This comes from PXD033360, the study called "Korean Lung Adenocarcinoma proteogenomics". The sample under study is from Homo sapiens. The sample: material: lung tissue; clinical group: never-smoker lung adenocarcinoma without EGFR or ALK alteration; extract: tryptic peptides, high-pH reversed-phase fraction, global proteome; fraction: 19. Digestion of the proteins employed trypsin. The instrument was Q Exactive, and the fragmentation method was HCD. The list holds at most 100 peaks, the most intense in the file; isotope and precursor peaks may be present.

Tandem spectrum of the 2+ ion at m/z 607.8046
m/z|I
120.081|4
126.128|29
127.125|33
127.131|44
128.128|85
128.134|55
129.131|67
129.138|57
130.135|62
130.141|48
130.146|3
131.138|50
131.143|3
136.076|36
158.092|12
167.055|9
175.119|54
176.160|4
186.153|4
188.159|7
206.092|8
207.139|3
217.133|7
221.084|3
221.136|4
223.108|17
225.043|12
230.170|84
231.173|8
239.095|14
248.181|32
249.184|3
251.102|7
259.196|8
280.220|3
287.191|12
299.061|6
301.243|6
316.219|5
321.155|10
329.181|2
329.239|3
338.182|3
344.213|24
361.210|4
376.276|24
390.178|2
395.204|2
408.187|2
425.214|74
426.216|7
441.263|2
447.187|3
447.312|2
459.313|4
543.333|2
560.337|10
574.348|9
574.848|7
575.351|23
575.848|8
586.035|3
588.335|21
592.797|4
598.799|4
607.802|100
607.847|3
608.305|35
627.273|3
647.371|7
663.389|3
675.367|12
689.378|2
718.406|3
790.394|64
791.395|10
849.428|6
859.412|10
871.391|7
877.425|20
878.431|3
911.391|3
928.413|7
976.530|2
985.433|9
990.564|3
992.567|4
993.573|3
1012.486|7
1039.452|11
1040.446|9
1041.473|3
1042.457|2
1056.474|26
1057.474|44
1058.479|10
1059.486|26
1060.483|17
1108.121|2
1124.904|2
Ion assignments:
ion	m/z
y1 +R	175.12
y2 +Y	338.18
y3 +S	425.21
y5 +SD	627.27
y7 +PF	871.39
y8 +G	928.41
b1 +[TMT6plex]-G	287.19
b2 +G	344.21
b3 +P	441.26
b4 +F	588.34
b5 +S	675.37
b6 +D	790.39
b7 +S	877.43
y1-NH3	158.09
y2-NH3	321.16
y3-NH3	408.19
y8-NH3	911.39
b7-H2O	859.41
a1	259.20
a2	316.22
a4	560.34
a5	647.37
a7	849.43
prec-H2O^2	598.80
prec^2	607.80
internal SY-CO	223.11
internal SY	251.10
internal PFSD	447.19
immonium F	120.08
immonium Y	136.08
cleaved tag	230.17
tag reporter	126.13
tag reporter	127.13
tag reporter	127.13
tag reporter	128.13
tag reporter	128.13
tag reporter	129.13
tag reporter	129.14
tag reporter	130.14
tag reporter	130.14
tag reporter	130.15
tag reporter	131.14
tag reporter	131.14
cleaved tag iso1	231.17
y3 iso1	426.22
prec^2 iso1	608.31
b6 iso1	791.40
b7 iso1	878.43
Candidates:
* [TMT6plex]-GGPFSDSYR | firm, 99%
Backbone bonds with an ion: 8 of 8
Organism: Homo sapiens
Order not shown by the fragments: none